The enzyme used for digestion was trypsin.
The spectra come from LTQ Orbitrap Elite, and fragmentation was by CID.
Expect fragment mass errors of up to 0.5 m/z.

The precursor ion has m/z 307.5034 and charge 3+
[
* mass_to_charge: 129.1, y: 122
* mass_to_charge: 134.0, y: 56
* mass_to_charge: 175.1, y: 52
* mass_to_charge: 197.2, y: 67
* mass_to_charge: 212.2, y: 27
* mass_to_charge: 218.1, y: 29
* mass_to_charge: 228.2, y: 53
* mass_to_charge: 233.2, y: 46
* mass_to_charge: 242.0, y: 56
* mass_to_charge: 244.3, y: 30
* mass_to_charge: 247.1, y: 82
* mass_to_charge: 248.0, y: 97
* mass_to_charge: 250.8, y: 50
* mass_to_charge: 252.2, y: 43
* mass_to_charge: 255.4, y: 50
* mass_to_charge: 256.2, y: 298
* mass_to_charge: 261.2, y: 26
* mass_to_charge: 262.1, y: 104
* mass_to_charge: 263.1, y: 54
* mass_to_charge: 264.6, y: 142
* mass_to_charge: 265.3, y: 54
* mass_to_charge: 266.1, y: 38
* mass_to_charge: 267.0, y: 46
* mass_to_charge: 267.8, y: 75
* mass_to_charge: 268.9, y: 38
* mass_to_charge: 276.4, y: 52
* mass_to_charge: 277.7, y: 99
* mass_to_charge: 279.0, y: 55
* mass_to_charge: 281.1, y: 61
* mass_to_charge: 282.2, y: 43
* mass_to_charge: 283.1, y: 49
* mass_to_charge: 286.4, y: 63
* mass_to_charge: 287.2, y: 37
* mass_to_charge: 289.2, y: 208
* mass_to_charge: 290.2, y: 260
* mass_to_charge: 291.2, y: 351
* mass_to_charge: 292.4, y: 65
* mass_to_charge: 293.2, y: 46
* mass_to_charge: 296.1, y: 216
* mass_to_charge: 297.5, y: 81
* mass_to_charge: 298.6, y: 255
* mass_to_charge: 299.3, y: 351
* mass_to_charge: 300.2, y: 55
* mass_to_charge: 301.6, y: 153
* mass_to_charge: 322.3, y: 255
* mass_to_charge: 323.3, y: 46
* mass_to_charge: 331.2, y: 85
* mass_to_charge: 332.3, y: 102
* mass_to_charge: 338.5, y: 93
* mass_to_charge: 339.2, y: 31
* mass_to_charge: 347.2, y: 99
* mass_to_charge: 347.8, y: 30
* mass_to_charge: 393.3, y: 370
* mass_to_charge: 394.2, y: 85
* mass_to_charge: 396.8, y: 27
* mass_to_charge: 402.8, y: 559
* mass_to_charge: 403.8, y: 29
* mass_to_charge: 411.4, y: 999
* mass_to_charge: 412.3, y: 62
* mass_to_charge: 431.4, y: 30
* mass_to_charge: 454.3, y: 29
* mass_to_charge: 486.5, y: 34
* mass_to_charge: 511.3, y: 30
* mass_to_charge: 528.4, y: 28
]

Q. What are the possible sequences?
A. VKDGQAFR (firm)

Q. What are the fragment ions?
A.
- y1, 175.1
- y2, 322.3
- y3, 393.3
- y6++, 347.2
- y7++, 411.4
- b2, 228.2
- b5, 528.4
- b5++, 264.6
- b6-H2O++, 291.2
- p-H2O+++, 301.6
- y3 isotope, 394.2

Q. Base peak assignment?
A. The ion y7++ gives the peak at m/z 411.4; it corresponds to the last 7 residues (KDGQAFR), charge 2+.

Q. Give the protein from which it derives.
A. Sodium:alanine symporter (SAMEA1710456_02921, A0AAX3H3X6), residues 132 to 139 (other genes whose proteins hold it: 5).